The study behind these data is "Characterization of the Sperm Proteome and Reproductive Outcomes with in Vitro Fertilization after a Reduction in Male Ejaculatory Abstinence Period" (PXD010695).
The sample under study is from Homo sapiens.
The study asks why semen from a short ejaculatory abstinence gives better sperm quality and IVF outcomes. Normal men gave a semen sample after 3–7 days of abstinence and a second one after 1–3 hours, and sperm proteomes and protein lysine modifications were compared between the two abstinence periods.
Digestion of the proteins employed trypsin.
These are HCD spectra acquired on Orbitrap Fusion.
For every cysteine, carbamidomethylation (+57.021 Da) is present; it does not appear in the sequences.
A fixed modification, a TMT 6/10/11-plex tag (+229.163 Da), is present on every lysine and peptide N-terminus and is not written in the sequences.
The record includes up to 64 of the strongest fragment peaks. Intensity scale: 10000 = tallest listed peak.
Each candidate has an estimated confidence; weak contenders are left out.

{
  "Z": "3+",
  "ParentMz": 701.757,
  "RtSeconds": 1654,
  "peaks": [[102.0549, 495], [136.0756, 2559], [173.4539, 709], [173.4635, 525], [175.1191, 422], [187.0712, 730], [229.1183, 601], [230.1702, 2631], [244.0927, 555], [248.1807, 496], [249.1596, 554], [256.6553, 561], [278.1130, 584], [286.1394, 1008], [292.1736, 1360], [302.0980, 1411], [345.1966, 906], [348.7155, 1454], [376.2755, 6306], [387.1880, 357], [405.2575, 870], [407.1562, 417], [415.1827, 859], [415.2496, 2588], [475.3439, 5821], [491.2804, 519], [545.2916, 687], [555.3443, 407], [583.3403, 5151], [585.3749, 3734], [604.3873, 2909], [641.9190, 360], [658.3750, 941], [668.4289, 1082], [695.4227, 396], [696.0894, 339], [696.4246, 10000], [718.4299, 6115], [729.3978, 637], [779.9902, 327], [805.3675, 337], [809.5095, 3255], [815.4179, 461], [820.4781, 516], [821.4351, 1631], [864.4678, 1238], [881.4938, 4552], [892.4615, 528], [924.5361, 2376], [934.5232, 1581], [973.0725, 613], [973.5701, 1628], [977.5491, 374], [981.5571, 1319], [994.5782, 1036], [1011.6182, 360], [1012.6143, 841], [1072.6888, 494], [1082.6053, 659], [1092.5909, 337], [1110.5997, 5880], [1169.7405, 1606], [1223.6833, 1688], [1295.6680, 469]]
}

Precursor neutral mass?
Applying (m/z − 1.00728) × 3 yields 2102.249 Da.

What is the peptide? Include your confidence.
WELYIPPKQNK [99%]

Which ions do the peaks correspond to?
102.0549 (immonium E), 136.0756 (immonium Y), 230.1702 (intact tag), 376.2755 (y1), 545.2916 (b2), 585.3749 (y6++), 641.9190 (y7++), 658.3750 (b3), 779.9902 (y9++), 821.4351 (b4), 934.5232 (b5), 1072.6888 (y5), 1169.7405 (y6)

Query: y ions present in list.
y1, y5, y6, y7 and y9.

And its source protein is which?
1,4-alpha-glucan-branching enzyme (GBE1, Q04446), residues 122 to 132.